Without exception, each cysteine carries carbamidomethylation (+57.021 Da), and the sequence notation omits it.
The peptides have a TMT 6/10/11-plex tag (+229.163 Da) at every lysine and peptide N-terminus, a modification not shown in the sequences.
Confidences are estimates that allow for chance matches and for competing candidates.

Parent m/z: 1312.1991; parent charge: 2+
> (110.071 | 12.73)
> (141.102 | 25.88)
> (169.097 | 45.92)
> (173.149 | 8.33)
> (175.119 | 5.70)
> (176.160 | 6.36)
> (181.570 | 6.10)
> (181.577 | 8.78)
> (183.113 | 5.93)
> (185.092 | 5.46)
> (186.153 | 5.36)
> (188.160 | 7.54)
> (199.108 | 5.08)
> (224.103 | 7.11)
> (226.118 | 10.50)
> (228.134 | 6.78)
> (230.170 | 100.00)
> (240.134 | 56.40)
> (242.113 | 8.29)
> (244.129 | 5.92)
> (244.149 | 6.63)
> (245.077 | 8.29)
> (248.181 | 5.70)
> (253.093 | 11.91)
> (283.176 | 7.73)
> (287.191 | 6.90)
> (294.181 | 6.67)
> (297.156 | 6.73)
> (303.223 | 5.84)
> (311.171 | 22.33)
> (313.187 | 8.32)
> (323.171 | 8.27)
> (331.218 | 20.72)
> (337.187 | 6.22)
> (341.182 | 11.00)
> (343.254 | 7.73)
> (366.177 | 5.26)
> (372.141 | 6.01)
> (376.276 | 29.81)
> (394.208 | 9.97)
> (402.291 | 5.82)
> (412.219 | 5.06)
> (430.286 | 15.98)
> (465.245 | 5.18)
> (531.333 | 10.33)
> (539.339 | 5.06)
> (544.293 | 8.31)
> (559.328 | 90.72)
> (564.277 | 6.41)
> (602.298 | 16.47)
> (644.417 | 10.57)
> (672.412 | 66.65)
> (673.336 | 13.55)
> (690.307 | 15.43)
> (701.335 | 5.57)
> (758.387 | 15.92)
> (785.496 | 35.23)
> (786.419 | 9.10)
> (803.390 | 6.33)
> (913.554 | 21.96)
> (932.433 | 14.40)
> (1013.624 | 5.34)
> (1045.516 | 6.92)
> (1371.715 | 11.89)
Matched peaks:
- cleaved tag, 230.170
- b1, 287.191
- y1, 376.276
- b4, 602.298
- b5, 673.336
- b6, 786.419
Sequence: GAEDALVTLNM[Oxidation]VPGVSVYGEK
Probability correct: 65%

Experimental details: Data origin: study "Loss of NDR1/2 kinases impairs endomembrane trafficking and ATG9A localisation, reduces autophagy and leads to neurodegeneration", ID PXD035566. Taxon: Mus musculus. Experimental condition: strain: C57BL/6J background; material: hippocampus; time: postnatal day 20; extract: total proteome (phospho-enrichment flow-through), high-pH reversed-phase fraction; tmt mix: 5 control and 5 Ndr1/2 double knockout hippocampi; fraction: high-pH fraction 4. The protease here was trypsin. Instrument and fragmentation method: Orbitrap Eclipse, HCD.